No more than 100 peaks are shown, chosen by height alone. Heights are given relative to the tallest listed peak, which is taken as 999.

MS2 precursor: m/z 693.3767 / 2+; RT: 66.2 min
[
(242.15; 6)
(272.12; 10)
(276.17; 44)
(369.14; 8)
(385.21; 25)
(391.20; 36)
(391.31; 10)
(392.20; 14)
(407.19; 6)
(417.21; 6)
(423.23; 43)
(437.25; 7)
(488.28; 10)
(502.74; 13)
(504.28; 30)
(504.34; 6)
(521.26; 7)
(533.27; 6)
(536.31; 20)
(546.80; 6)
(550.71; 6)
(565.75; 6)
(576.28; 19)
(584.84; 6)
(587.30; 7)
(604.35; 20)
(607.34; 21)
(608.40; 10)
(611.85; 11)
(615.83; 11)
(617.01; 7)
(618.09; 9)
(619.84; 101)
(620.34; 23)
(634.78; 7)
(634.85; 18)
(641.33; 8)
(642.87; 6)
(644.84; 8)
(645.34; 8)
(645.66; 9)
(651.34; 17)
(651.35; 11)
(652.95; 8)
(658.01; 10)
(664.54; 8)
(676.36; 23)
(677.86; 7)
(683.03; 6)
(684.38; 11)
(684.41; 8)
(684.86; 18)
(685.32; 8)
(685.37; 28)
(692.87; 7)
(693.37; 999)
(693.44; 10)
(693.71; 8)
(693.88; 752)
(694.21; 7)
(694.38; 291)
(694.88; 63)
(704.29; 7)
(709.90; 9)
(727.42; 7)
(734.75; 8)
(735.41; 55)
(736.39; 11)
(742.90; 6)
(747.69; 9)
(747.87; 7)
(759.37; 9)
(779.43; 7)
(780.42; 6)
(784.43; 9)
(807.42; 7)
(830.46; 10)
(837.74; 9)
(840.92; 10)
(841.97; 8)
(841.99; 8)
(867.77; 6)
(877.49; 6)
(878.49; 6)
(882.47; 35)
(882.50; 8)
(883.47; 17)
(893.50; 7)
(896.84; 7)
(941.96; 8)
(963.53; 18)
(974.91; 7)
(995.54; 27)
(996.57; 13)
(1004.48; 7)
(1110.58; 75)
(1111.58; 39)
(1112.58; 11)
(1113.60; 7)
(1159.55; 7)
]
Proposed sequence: FKDIFQAIFEK
P(correct): 99%
Modifications: none | Chemical formula: C68H100N14O17 | Theoretical neutral mass: 1384.7391 Da | Precursor mass error: -0.2 ppm | Matched intensity: 77% | Bond coverage: 8 of 10 | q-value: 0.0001 | Protein: Isocitrate dehydrogenase [NADP], mitochondrial (IDH2, Q04467) | Taxon: Bos taurus
Fragment assignments:
- 276.17: b2
- 391.20: b3
- 392.20: b3 isotope
- 417.21: b7-NH3++
- 423.23: y3
- 504.28: b4
- 536.31: y4
- 546.80: b9-H2O++
- 607.34: y5
- 619.84: y10++
- 620.34: y10++ isotope
- 651.35: b5
- 684.38: precursor-H2O++
- 684.86: precursor-NH3++
- 685.37: precursor-NH3++ isotope
- 693.37: precursor++
- 693.88: precursor++ isotope
- 694.38: precursor++ 2nd isotope
- 694.88: precursor++ 3rd isotope
- 735.41: y6
- 882.47: y7
- 883.47: y7 isotope
- 963.53: b8

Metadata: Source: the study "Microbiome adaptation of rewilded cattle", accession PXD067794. Sample source (organism): Bos taurus. Experimental condition: material: feces; setting: rewilded free-ranging herd, forest and coastal foraging; extract: microbial cell protein, in-gel tryptic digest. The enzyme used for digestion was trypsin. Data were collected on timsTOF Pro.